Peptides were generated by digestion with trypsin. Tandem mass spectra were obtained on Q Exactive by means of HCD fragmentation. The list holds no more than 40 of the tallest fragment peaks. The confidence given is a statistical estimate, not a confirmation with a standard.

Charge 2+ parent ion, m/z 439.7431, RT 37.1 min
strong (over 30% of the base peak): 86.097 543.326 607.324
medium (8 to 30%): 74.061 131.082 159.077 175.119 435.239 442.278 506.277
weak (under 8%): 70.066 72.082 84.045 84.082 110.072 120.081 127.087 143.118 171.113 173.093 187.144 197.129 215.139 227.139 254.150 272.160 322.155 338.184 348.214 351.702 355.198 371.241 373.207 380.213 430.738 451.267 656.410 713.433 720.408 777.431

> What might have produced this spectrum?
TGLTALM(ox)R
Posterior probability: 99%

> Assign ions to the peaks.
175.119 [y1 +R], 322.155 [y2 +M(ox)], 435.239 [y3 +L], 506.277 [y4 +A], 607.324 [y5 +T], 720.408 [y6 +L], 777.431 [y7 +G], 159.077 [b2 +TG], 272.160 [b3 +L], 373.207 [b4 +T], 371.241 [y3-CH4SO], 442.278 [y4-CH4SO], 543.326 [y5-CH4SO], 656.410 [y6-CH4SO], 351.702 [y6-H2O^2], 713.433 [y7-CH4SO], 380.213 [y7-H2O^2], 254.150 [b3-H2O], 355.198 [b4-H2O], 74.061 [a1], 131.082 [a2], 430.738 [precursor-H2O^2], 143.118 [GL-CO internal], 171.113 [GL internal], 173.093 [TA internal], 187.144 [LT-CO internal], 197.129 [LT-H2O internal], 215.139 [LT internal], 86.097 [imm. L/I]

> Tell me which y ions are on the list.
y1, y2, y3, y4, y5, y6 and y7.

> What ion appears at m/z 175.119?
m/z 175.119 = y1; the last residue (R), charge 1+.

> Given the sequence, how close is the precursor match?
Theory gives m/z 439.7418; the error is then +2.9 ppm.

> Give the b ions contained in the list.
b2, b3 and b4.